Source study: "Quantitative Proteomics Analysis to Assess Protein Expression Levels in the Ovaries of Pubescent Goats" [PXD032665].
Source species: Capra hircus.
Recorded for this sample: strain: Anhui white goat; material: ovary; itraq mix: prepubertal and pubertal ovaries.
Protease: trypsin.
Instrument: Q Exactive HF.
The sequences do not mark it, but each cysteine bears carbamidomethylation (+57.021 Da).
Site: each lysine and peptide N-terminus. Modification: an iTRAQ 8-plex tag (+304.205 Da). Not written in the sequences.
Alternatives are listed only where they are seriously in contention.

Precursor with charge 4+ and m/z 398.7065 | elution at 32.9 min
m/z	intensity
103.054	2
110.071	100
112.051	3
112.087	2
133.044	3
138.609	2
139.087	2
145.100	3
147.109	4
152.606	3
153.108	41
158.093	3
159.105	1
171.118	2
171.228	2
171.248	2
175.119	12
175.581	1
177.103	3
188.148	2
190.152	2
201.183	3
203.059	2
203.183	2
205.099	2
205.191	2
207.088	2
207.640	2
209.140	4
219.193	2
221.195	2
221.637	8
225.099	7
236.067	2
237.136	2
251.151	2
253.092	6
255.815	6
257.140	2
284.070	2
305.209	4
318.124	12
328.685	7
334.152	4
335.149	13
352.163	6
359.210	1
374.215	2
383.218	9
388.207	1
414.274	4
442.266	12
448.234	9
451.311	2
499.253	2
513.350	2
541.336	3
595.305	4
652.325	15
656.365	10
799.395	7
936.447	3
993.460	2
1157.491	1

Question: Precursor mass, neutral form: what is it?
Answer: The neutral mass is 1590.797 Da, from (m/z − 1.00728) × 4.

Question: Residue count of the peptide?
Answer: Residue count: 10.

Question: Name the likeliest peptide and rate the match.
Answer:
  HVDHFGFICR	almost certain, 99%

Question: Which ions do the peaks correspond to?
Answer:
m/z 110.071: imm(H)
m/z 112.087: imm(R-NH3)
m/z 133.044: imm(C(cam))
m/z 158.093: y1-NH3
m/z 175.119: y1
m/z 177.103: FG-CO internal
m/z 205.099: FG internal
m/z 221.637: b1²⁺
m/z 225.099: DH-CO internal
m/z 253.092: DH internal
m/z 318.124: y2-NH3
m/z 328.685: b3²⁺
m/z 335.149: y2
m/z 352.163: VDH internal
m/z 388.207: b4-H2O²⁺
m/z 414.274: a1
m/z 442.266: b1
m/z 448.234: y3
m/z 499.253: b6²⁺
m/z 513.350: a2
m/z 541.336: b2
m/z 595.305: y4
m/z 652.325: y5
m/z 656.365: b3
m/z 799.395: y6
m/z 936.447: y7